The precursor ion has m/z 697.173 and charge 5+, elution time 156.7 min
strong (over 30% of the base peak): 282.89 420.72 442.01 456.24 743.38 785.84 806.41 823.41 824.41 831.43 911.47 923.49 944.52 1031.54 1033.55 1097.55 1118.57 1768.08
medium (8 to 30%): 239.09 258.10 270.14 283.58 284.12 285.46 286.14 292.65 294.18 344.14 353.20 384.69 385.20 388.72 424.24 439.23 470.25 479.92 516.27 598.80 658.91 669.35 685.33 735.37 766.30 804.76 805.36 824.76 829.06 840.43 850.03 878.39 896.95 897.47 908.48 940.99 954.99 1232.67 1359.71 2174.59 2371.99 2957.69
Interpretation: KHGSVIM(ox)AAVGEAIGKIDDLTGALSSLSELHAFK, probable
Formula: C153H253N41O49S
Share of listed intensity explained: 42%
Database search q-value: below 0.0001
Precursor neutral mass: 3480.829 Da
Order taken from the database: K1-M7, G11-E12, A13-G15, K16-D18, L20-T21, G22-L24, S28-A32, F33-K34
Annotation: 258.10 int GEA, 286.14 int VGE, 294.18 y2, 344.14 int IDD, 385.20 b7^2, 420.72 b8^2, 456.24 b9^2, 479.92 b15^3, 516.27 y9^2, 598.80 b12^2, 823.41 b8-NH3, 824.76 y24^3, 831.43 y7, 840.43 b8, 897.47 b18^2, 911.47 b9, 944.52 y8, 954.99 b19^2, 1031.54 y9, 1118.57 y10, 1359.71 y13

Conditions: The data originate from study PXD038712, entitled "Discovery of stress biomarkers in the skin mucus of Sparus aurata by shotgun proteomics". organism=Sparus aurata. Sample details: material: skin mucus; treatment: repeated net-handling. Digestion enzyme: trypsin. MS used: Q Exactive.